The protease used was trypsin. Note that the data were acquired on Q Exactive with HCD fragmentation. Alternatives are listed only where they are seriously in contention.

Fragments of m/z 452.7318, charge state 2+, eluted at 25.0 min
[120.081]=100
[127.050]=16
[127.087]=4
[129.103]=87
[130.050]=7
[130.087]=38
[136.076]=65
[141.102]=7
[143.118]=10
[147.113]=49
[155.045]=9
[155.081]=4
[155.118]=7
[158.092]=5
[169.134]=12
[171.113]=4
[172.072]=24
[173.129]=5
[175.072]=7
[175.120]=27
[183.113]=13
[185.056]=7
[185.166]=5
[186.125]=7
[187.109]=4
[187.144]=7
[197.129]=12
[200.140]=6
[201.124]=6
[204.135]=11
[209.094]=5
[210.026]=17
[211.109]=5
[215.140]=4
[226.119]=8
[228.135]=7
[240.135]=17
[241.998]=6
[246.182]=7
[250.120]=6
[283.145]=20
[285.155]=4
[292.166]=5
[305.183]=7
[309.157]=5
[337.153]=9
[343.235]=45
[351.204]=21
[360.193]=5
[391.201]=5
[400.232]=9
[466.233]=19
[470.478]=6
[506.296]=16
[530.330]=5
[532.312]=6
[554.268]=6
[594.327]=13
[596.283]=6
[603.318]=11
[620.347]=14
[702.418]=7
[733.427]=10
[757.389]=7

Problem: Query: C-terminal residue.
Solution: Lysine [K].

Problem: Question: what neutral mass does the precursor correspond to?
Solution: The neutral mass is 903.449 Da, from (m/z − 1.00728) × 2.

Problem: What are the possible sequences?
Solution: {"FYKDFGK": 0.99}

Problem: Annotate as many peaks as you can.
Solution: 120.081 is immonium F | 129.103 is y_1-18 | 130.087 is y_1-17 | 136.076 is immonium Y | 147.113 is y_1 | 186.125 is y_2-18 | 187.109 is y_2-17 | 204.135 is y_2 | 283.145 is a_2 | 351.204 is y_3 | 391.201 is internal KDF | 466.233 is y_4 | 554.268 is b_4 | 594.327 is y_5 | 757.389 is y_6

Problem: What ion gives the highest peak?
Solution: The peak at m/z 120.081 is the ion immonium F, which here means the immonium ion of phenylalanine.

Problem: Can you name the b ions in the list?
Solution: b4.

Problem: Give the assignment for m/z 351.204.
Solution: Peak at m/z 351.204, assigned y_3: the last 3 residues (FGK), charge 1+.

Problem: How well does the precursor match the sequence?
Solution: Error in ppm: 0.0 (calculated m/z 452.7318).